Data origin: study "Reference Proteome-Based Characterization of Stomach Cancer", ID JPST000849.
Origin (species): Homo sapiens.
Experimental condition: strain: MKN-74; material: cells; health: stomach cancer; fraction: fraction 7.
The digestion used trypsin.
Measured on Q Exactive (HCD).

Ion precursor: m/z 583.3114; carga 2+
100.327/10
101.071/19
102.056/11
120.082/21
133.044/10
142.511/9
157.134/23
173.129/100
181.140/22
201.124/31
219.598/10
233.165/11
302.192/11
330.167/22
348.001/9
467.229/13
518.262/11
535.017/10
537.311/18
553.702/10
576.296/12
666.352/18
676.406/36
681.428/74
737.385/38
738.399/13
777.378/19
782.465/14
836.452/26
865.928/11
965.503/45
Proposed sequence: TVEVAEGEAVR(+6), very high
Mods: a heavy SILAC label on R11
Chemical formula: C42[13C]6H82N14O19
Cleavages seen: 6 of 10
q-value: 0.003
Protein match: Protein LYRIC (MTDH, Q86UE4)
Residues: 132-142
Observed mass: 1164.608 Da
Matched peaks:
102.06: Imm-E
173.13: a2+
181.14: y1+
201.12: b2+
330.17: b3+
537.31: y5+
666.35: y6+
737.39: y7+
836.45: y8+
965.50: y9+